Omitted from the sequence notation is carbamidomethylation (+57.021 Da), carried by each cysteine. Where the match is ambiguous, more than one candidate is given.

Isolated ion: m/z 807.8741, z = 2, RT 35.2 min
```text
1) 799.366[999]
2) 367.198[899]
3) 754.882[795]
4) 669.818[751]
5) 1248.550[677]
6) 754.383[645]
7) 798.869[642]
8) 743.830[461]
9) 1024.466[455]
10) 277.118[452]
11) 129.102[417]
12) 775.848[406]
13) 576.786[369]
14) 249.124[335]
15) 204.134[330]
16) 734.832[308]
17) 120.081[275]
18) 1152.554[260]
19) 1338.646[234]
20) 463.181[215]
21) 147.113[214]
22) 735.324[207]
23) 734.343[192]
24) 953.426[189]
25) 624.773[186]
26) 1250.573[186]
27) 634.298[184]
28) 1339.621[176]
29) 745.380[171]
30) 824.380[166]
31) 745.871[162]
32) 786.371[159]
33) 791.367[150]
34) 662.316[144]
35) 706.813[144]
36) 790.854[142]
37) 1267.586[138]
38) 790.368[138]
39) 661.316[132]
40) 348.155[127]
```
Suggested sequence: FEADKAEREGDYGK
Match confidence: 0.99
Other candidates: none in contention
Formula: C69H103N19O26
Calculated mass: 1613.7322 Da
Precursor error: +0.9 ppm
Intensity explained: 73%
Bonds covered: 10 of 13
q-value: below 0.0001
Labelled peaks:
- 120.081: imm(F)
- 129.102: y1-18
- 147.113: y1
- 204.134: y2
- 249.124: a2
- 277.118: b2
- 348.155: b3
- 367.198: y3
- 463.181: b4
- 576.786: y10(2+)
- 624.773: b11(2+)
- 634.298: y11(2+)
- 661.316: y12-17(2+)
- 662.316: b6
- 669.818: y12(2+)
- 734.343: y13(2+)
- 734.832: b13(2+)
- 791.367: b7
- 798.869: precursor-18(2+)
- 799.366: precursor-17(2+)
- 824.380: y7
- 953.426: y8
- 1024.466: y9
- 1152.554: y10
- 1248.550: b11
- 1250.573: y11-17
- 1267.586: y11
- 1338.646: y12

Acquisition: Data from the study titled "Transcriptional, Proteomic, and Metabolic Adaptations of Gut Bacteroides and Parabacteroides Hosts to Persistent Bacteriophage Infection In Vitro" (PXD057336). Protease: trypsin. The fragmentation method was HCD, and the measurements were made on Orbitrap Exploris 480.